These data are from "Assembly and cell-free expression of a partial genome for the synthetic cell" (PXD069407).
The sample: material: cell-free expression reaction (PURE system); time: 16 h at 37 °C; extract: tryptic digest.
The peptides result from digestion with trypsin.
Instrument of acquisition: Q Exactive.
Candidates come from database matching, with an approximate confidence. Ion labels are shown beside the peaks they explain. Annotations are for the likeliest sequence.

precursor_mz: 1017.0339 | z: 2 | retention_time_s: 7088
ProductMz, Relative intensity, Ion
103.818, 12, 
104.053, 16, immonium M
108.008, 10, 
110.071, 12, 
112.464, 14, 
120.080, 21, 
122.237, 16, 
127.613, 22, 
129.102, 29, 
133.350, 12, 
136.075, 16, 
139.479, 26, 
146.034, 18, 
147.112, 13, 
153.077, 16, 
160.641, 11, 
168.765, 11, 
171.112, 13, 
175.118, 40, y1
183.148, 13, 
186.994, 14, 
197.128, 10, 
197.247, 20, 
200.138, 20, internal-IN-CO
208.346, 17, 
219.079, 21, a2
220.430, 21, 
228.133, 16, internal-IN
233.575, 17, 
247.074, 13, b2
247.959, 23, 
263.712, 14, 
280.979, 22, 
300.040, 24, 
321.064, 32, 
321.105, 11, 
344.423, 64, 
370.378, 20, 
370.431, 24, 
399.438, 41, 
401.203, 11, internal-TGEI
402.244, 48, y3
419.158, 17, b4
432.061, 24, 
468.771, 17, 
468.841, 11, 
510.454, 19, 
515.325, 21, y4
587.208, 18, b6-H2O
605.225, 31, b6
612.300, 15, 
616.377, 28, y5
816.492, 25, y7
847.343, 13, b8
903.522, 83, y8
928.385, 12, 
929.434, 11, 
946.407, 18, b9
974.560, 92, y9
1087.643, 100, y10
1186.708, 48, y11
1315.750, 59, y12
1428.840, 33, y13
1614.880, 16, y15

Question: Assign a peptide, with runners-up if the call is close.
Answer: DMATGEIEVLASSLTIINR - near certain

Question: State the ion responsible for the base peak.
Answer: Peak at m/z 1087.643, assigned y10: the last 10 residues (LASSLTIINR), charge 1+.

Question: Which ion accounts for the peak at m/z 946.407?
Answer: Ion: b9. m/z: 946.407. Corresponds to the first 9 residues (DMATGEIEV), charge 1+.

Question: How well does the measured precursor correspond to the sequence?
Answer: +1.1 ppm, based on a calculated m/z of 1017.0328.

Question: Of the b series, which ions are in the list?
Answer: b2, b4, b6, b8 and b9.